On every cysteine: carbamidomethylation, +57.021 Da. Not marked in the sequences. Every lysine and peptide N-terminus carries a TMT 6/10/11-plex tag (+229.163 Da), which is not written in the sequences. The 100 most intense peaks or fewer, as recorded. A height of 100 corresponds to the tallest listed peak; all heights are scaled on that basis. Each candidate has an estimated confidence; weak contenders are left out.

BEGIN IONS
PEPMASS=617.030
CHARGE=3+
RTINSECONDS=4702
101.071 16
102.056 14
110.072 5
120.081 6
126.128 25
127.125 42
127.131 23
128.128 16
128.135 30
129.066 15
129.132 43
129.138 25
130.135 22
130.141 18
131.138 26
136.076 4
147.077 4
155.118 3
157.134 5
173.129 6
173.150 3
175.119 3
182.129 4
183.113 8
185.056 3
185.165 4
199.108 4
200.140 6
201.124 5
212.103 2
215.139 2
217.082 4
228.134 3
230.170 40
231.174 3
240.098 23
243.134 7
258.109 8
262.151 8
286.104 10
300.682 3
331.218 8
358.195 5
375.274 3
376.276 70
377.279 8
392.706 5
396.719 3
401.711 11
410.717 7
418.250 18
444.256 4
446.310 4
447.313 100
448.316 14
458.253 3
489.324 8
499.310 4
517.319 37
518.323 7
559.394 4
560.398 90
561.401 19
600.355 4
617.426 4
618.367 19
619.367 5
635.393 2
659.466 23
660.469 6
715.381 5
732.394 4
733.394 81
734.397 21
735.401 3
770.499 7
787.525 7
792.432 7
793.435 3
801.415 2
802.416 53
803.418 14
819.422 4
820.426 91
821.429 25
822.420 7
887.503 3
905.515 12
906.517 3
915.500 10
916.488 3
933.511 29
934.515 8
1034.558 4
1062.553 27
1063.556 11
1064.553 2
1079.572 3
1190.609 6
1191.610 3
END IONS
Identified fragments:
101.071,immonium Q
102.056,immonium E
126.128,reporter
127.125,reporter
127.131,reporter
128.128,reporter
128.135,reporter
129.132,reporter
129.138,reporter
130.135,reporter
130.141,reporter
131.138,reporter
173.129,VT-CO internal
183.113,VT-H2O internal
200.140,QV-CO internal
201.124,VT internal
215.139,LE-CO internal
217.082,TD internal
228.134,QV internal
230.170,whole tag
231.174,whole tag 13C
240.098,EQ-H2O internal
243.134,LE internal
258.109,EQ internal
331.218,b1
376.276,y1
377.279,y1 13C
418.250,b2
447.313,y2
448.316,y2 13C
489.324,a3
499.310,b3-H2O
517.319,b3
518.323,b3 13C
560.398,y3
561.401,y3 13C
600.355,b4-H2O
659.466,y4
660.469,y4 13C
715.381,b5-H2O
733.394,b5
734.397,b5 13C
735.401,b5 13C2
770.499,y5-NH3
787.525,y5
792.432,a6
793.435,a6 13C
802.416,b6-H2O
803.418,b6-H2O 13C
820.426,b6
821.429,b6 13C
905.515,a7
906.517,a7 13C
915.500,b7-H2O
933.511,b7
934.515,b7 13C
1034.558,a8
1062.553,b8
1063.556,b8 13C
1064.553,b8 13C2
1190.609,b9
1191.610,b9 13C
Ranked matches:
#1 TSVTDSLEQVLAK - confident
Chemical formula: C75[13C]8H143N17[15N]2O27
Monoisotopic mass: 1848.0610 Da
Intensity explained: 87%
Backbone bonds with an ion: 11 of 12
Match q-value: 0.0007
Taxon: Mus musculus
Residues whose order the peaks leave open: T4-D5

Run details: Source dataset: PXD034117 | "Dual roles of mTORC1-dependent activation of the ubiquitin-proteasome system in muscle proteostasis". Sample organism: Mus musculus. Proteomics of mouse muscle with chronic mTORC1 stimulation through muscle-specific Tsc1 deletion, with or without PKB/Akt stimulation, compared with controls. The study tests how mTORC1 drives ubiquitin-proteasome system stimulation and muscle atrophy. Digestion enzyme: trypsin. Acquired on Q Exactive HF.